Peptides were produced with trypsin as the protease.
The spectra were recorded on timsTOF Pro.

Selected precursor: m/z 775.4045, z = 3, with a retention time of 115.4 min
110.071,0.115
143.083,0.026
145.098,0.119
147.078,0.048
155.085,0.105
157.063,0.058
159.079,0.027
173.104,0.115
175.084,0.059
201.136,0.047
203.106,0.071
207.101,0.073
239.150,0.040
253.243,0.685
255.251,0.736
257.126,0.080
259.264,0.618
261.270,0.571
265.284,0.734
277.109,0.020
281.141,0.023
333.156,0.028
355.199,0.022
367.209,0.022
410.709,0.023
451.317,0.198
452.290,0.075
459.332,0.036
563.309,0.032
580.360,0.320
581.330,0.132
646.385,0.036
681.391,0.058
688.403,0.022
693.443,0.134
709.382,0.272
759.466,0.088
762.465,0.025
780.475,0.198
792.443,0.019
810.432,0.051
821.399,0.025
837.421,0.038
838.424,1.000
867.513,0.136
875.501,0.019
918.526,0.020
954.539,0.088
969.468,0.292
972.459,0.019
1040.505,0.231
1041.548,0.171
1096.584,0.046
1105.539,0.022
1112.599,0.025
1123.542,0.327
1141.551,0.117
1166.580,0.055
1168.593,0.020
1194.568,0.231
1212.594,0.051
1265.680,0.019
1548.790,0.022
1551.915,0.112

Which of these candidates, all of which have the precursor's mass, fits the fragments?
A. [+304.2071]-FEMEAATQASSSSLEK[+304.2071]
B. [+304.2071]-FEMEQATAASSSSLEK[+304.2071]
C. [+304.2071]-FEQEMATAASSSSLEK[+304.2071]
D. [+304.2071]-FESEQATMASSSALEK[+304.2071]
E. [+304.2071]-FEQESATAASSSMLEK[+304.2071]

Answer: C

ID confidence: secure, 99%
Fragment ions:
mz,ion
838.424,b4
1123.542,b7-H2O
580.360,y2
969.468,b5
709.382,b3
1040.505,b6
1194.568,b8-H2O
451.317,y1
780.475,y4
867.513,y5
693.443,y3
581.330,b2
1141.551,b7
954.539,y6
452.290,b1
681.391,a3
1212.594,b8
810.432,a4
563.309,b2-H2O
821.399,b4-NH3
1112.599,y8
762.465,y4-H2O